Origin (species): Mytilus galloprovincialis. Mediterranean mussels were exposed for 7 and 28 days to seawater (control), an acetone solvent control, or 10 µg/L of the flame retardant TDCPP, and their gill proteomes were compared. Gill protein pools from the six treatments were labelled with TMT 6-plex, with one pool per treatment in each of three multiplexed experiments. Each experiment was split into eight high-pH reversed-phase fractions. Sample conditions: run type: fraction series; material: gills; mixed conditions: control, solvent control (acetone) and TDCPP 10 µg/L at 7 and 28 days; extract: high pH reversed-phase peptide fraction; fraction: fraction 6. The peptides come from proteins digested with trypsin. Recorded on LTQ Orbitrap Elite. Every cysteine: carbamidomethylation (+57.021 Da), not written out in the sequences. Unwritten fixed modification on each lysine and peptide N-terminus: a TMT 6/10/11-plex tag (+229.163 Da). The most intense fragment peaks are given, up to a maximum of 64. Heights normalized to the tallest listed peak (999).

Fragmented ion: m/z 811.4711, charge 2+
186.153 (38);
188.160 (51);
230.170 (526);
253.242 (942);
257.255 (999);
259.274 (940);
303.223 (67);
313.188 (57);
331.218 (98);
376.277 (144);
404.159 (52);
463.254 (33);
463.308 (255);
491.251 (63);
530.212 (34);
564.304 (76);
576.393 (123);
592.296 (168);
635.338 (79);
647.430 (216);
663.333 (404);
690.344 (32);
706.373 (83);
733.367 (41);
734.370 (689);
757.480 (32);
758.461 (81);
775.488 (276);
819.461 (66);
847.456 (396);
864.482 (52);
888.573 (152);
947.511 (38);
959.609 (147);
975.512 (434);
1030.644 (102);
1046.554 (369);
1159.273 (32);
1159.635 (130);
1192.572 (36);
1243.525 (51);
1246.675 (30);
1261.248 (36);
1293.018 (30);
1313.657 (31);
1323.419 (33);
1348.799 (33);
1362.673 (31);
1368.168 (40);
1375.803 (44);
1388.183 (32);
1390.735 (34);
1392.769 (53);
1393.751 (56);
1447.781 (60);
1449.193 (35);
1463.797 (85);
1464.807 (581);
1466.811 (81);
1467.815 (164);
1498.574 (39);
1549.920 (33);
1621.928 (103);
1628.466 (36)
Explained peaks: 376.277: y1 +K, 463.308: y2 +S, 576.393: y3 +I, 647.430: y4 +A, 775.488: y5 +Q, 888.573: y6 +I, 959.609: y7 +A, 1030.644: y8 +A, 331.218: b1 +T, 491.251: b2 +C, 592.296: b3 +T, 663.333: b4 +A, 734.370: b5 +A, 847.456: b6 +I, 975.512: b7 +Q, 1046.554: b8 +A, 1159.635: b9 +I, 1246.675: b10 +S, 757.480: y5-H2O, 758.461: y5-NH3, 303.223: a1, 463.254: a2, 564.304: a3, 635.338: a4, 706.373: a5, 819.461: a6, 1621.928: precursor, 313.188: internal AIQ, 404.159: internal CTAA, 230.170: tag ion
Proposed sequence: TCTAAIQAISK (99%)
Elemental formula: C64[13C]8H126N16[15N]2O21S
Bonds covered: 10 of 10
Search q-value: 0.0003
Measured neutral mass: 1620.928 Da
Residues whose order the peaks leave open: none